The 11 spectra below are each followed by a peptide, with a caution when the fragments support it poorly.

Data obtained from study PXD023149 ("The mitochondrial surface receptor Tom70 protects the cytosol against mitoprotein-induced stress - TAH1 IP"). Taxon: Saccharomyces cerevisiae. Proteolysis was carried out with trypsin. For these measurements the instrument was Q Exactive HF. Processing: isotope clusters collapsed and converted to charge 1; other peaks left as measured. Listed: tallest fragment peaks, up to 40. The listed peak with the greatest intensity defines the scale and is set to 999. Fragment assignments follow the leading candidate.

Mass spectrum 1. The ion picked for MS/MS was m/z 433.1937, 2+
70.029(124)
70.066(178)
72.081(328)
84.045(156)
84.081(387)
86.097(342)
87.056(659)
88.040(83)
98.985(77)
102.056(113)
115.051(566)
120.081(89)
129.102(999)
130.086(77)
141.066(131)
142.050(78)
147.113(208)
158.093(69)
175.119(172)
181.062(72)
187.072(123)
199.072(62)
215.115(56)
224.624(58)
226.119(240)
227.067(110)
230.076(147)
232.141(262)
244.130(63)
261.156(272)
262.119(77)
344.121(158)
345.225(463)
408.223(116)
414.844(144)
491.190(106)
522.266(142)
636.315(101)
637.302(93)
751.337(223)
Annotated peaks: y_1 +K at 147.11, y_2 +N at 261.16, y_3 +F at 408.22, y_4 +N at 522.27, y_5 +N at 636.32, y_6 +D at 751.34, b_1 +[Carbamyl]-A at 115.05, b_2 +D at 230.08, b_3 +N at 344.12, y_1-H2O at 129.10, y_1-NH3 at 130.09, y_2-NH3 at 244.13, a_1 at 87.06, int(DNNF) at 491.19, immonium K-NH3 at 84.08, immonium D at 88.04, immonium F at 120.08
Leading candidate: [Carbamyl]-ADNNFNK (fairly confident)

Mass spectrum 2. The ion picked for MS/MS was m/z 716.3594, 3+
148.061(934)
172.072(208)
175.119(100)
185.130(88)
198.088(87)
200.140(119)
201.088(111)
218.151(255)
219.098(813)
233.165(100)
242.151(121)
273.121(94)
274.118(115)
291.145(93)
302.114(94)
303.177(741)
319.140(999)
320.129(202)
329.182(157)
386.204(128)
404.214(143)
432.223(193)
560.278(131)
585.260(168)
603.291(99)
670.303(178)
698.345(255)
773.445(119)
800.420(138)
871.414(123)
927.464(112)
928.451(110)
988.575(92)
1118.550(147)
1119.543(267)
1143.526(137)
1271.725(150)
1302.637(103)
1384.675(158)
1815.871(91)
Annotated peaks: y_1 +E at 148.06, y_2 +A at 219.10, b_2 +NG at 172.07, b_3 +F at 319.14, b_4 +I at 432.22, b_5 +Q at 560.28, b_10 at 1118.55, b_12 +PS at 1302.64, y_2-H2O at 201.09, b_3-NH3 at 302.11, a_3 at 291.15, int(LA) at 185.13, int(IQ) at 242.15, int(SAN) at 273.12, int(IQS) at 329.18, int(SANL) at 386.20, int(PSQSAN) at 585.26
Leading candidate: NGFIQSLKDDPSQSANLLAE (fairly confident)

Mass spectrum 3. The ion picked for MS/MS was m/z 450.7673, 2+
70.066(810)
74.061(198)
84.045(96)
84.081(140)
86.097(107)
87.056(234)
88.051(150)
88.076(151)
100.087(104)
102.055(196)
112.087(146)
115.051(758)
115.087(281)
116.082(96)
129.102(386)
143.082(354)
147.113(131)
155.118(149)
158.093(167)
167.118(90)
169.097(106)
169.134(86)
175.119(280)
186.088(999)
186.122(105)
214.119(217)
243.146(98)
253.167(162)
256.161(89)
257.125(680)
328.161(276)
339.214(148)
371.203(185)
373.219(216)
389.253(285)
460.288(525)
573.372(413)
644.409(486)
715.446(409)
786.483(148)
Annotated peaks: y_1 +K at 147.11, y_4 +GGK at 389.25, y_5 +A at 460.29, y_6 +L at 573.37, y_7 +A at 644.41, y_8 +A at 715.45, y_9 +A at 786.48, b_1 +[Carbamyl]-A at 115.05, b_2 +A at 186.09, b_3 +A at 257.13, b_4 +A at 328.16, y_1-H2O at 129.10, a_1 at 87.06, a_2 at 158.09, int(AA-CO) at 115.09, int(AA) at 143.08, int(GK) at 186.12, int(AAA) at 214.12, int(GGK) at 243.15, immonium K-NH3 at 84.08, immonium L/I at 86.10
Leading candidate: [Carbamyl]-AAAALAGGKK (fairly confident)

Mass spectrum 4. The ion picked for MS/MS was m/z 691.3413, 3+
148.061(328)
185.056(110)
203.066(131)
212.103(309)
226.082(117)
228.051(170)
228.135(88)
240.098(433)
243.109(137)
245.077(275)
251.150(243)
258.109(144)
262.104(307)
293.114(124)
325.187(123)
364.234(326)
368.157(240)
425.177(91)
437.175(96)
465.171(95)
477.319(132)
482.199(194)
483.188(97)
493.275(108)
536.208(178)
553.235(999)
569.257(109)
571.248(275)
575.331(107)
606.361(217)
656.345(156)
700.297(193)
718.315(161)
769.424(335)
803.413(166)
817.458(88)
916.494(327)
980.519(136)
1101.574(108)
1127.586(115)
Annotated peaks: y_1 +E at 148.06, y_2 +N at 262.10, b_2 +EQ at 258.11, b_5 +QNA at 571.25, b_6 +F at 718.32, y_2-NH3 at 245.08, y_5-NH3 at 569.26, b_2-H2O at 240.10, b_3-H2O at 368.16, b_4-H2O at 482.20, b_4-NH3 at 483.19, b_5-H2O at 553.24, int(PN) at 212.10, int(NL) at 228.14, int(QN) at 243.11, int(LH) at 251.15, int(YE) at 293.11, int(LPN) at 325.19, int(ILH) at 364.23, int(ILHL) at 477.32, int(EILH) at 493.28
Leading candidate: EQQNAFYEILHLPNLNE (fairly confident)

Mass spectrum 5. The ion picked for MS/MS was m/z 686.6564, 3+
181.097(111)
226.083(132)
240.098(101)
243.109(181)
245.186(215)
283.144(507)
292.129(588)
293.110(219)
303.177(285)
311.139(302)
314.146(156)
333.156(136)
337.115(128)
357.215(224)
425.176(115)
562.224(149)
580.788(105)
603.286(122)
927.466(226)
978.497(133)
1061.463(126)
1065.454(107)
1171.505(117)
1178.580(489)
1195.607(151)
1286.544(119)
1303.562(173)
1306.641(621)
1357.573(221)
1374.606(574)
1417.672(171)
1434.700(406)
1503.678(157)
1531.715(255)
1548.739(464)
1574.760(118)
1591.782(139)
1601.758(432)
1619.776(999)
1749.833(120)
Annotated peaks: y_2 +IL at 245.19, b_5 at 562.22, b_9 at 1061.46, b_11 +QN at 1303.56, b_12 +A at 1374.61, b_10-H2O at 1171.51, b_11-NH3 at 1286.54, b_12-NH3 at 1357.57, b_13-H2O at 1503.68
Leading candidate: ADNNFNKEQQNAFYEIL (fairly confident)

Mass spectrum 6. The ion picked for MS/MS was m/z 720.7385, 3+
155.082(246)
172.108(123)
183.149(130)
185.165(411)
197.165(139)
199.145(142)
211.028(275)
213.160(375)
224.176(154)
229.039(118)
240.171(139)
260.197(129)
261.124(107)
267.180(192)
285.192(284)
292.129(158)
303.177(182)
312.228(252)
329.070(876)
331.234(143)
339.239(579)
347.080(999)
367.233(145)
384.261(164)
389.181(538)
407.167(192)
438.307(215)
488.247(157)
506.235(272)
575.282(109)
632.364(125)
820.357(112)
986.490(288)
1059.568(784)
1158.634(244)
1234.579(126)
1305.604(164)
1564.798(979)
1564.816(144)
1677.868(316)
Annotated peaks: y_2 +IK at 260.20, y_3 +A at 331.23, y_6 +TAE at 632.36, y_10 at 1059.57, y_11 +V at 1158.63, y_15 at 1564.80, y_16 +L at 1677.87, b_1 +[Carbamyl]-K at 172.11, b_2 +I at 285.19, b_3 +V at 384.26, b_2-H2O at 267.18, b_3-NH3 at 367.23, int(IVV) at 312.23, int(PGDH) at 407.17, int(PGDHV) at 506.24
Leading candidate: [Carbamyl]-KIVVLPGDHVGQEITAEAIK (fairly confident)

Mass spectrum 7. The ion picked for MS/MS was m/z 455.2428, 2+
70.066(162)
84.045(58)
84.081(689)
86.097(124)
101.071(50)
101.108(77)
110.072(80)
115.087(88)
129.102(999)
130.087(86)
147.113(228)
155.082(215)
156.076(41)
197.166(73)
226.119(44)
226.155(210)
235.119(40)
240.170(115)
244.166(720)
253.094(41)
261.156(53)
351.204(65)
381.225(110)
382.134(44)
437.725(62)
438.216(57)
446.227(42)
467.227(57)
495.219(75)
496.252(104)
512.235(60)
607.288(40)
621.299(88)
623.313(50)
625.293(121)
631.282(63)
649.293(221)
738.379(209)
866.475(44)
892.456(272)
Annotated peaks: y_1 +K at 147.11, y_2 +P at 244.17, y_3 +H at 381.23, y_4 +D at 496.25, y_5 +E at 625.29, y_6 +L at 738.38, y_1-H2O at 129.10, y_1-NH3 at 130.09, y_2-H2O at 226.16, y_5-H2O at 607.29, b_4-NH3 at 512.24, b_5-NH3 at 649.29, int(EDH) at 382.13, int(LEDH) at 495.22, immonium P at 70.07, immonium E-H2O at 84.05, immonium K-NH3 at 84.08, immonium L/I at 86.10, immonium K at 101.11, immonium H at 110.07
Leading candidate: [Carbamyl]-KLEDHPK (leaning); or K[Carbamyl]LEDHPK (doubtful)
The peaks do not settle the modification site.

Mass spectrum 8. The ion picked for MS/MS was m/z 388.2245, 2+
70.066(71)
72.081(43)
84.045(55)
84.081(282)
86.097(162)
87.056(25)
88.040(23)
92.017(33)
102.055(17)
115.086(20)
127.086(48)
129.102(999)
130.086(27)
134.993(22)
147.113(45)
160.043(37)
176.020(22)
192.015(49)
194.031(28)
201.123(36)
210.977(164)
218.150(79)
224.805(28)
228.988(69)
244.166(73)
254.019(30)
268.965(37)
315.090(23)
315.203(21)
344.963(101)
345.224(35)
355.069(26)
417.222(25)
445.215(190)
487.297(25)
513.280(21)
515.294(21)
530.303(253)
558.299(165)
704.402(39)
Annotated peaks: no assignments
Leading candidate: no reliable match

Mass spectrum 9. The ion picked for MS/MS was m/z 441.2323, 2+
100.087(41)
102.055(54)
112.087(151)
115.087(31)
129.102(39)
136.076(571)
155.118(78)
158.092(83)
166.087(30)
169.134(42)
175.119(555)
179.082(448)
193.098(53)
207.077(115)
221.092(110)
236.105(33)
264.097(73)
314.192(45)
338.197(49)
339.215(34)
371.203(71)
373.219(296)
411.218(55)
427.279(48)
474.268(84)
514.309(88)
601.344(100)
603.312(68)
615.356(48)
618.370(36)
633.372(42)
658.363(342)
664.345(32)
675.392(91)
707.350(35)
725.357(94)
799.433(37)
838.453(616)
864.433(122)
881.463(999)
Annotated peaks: y_1 +R at 175.12, y_5 at 618.37, y_6 +G at 675.39, y_6++ at 338.20, b_1 +[Carbamyl]-Y at 207.08, b_2 +G at 264.10, b_6 at 707.35, y_1-NH3 at 158.09, y_2-NH3 at 314.19, y_3-NH3 at 427.28, y_4-NH3 at 514.31, y_5-NH3 at 601.34, y_6-NH3 at 658.36, a_1 at 179.08, a_2 at 236.11, precursor at 881.46, immonium R-NH3 at 112.09, immonium Y at 136.08
Leading candidate: [Carbamyl]-YGSSLRR (fairly confident)

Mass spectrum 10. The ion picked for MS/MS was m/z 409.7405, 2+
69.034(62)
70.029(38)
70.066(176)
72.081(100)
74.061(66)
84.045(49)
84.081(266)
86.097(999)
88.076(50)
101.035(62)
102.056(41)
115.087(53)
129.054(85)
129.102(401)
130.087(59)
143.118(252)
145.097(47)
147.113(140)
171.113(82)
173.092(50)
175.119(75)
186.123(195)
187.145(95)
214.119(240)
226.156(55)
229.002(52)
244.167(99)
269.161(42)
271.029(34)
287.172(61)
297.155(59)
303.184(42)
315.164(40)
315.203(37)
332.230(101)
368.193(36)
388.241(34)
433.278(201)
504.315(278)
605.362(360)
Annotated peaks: y_1 +K at 147.11, y_3 +GK at 332.23, y_4 +T at 433.28, y_5 +A at 504.32, y_6 +T at 605.36, y_6++ at 303.18, b_1 +[Carbamyl]-G at 101.04, b_2 +L at 214.12, b_3 +T at 315.16, y_1-H2O at 129.10, y_1-NH3 at 130.09, y_3-NH3 at 315.20, b_3-H2O at 297.16, b_4-H2O at 368.19, a_2 at 186.12, a_3 at 287.17, int(TA-CO) at 145.10, int(TA) at 173.09, immonium T at 74.06, immonium K-NH3 at 84.08, immonium L/I at 86.10
Leading candidate: [Carbamyl]-GLTATGKK (fairly confident)

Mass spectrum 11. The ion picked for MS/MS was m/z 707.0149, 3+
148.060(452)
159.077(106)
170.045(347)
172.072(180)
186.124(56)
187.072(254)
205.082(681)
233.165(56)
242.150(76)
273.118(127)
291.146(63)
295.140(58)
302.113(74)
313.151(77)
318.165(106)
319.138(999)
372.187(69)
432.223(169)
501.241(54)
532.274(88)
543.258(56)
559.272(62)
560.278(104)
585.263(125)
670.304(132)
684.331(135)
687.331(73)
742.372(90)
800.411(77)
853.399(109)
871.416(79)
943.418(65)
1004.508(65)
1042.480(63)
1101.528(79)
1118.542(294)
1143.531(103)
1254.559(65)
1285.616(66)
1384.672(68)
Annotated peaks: y_1 +E at 148.06, y_2 +G at 205.08, y_3 +L at 318.17, b_2 +NG at 172.07, b_3 +F at 319.14, b_4 +I at 432.22, b_5 +Q at 560.28, b_10 at 1118.54, y_2-H2O at 187.07, b_3-NH3 at 302.11, b_5-NH3 at 543.26, b_10-NH3 at 1101.53, b_12-NH3 at 1285.62, a_3 at 291.15, int(SA) at 159.08, int(IQ) at 242.15, int(SAN) at 273.12, int(PSQ-H2O) at 295.14, int(PSQ) at 313.15, int(SANV) at 372.19, int(PSQSAN) at 585.26
Leading candidate: NGFIQSLKDDPSQSANVLGE (fairly confident)